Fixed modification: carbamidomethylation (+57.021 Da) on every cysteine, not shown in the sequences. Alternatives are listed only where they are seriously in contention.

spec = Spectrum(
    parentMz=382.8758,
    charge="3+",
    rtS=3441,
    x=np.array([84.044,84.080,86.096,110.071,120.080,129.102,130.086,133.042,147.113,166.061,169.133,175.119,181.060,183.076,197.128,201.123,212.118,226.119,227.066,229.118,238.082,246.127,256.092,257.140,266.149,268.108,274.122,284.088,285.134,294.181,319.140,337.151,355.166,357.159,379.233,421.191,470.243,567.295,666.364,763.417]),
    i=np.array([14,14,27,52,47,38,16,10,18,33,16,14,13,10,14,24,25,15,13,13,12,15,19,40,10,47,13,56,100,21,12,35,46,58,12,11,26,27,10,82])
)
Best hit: VFHPVCLFK
Match confidence: firm, 99%
Formula: C56H83N13O11S
Mass error: -0.0 ppm
Explained intensity: 42%
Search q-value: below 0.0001
Protein: Zinc finger PHD-type domain-containing protein (TGME49_271740, S8F4U4)
Residues: 994-1002
Species: Toxoplasma gondii
Observed mass: 1145.606 Da
Residues whose order the peaks leave open: V1-H3, C6-L7
Peak labels:
immonium K-NH3	84.080
immonium L/I	86.096
immonium H	110.071
immonium F	120.080
y1-H2O	129.102
y1-NH3	130.086
immonium C(cam)	133.042
y1	147.113
y2	294.181
int PVC	357.159
int CLF	421.191
int PVCL	470.243
y4	567.295
y5	666.364
y6	763.417

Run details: The sample analysed here came from Toxoplasma gondii ME49. Conditions of this sample: strain: ME49; extract: in-gel tryptic digest. The enzyme used for digestion was trypsin. Mass spectrometer used: Orbitrap Eclipse.